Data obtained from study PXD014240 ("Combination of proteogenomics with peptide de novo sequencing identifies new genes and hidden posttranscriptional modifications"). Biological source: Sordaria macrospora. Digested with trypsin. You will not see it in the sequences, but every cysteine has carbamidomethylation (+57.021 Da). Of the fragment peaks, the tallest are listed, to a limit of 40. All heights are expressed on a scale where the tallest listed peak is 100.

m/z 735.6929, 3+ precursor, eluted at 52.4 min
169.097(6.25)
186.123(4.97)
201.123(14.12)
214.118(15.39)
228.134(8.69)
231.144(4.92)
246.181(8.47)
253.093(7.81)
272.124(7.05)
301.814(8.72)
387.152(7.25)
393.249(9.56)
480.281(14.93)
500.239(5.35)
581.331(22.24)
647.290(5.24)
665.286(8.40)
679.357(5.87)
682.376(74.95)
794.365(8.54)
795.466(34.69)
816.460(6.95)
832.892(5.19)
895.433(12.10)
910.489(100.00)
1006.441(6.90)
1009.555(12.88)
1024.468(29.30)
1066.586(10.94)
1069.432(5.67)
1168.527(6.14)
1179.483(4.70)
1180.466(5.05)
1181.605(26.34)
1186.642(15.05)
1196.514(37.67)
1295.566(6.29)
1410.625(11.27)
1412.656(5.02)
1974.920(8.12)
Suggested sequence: GGVQSIHDTEN[Deamidated]GVDITTSFVK
Match confidence: almost certain, 98%
Modified residues: deamidation on N11
Monoisotopic mass: 2204.0597 Da
Precursor error: -1.3 ppm
Intensity explained: 83%
Cleavages seen: 13 of 20
Taxon: Sordaria macrospora
Fragment ions: 246.181 is y2, 393.249 is y3, 480.281 is y4, 581.331 is y5, 682.376 is y6, 795.466 is y7, 910.489 is y8, 1009.555 is y9, 1066.586 is y10, 1181.605 is y11, 214.118 is b3, 679.357 is b7, 895.433 is b9, 1024.468 is b10, 1196.514 is b12, 1410.625 is b14, 1974.920 is y18-NH3, 1179.483 is b12-NH3, 186.123 is a3, 1168.527 is a12, 201.123 is int SI, 228.134 is int VQ, 253.093 is int HD, 272.124 is int N[Deamidated]GV, 387.152 is int N[Deamidated]GVD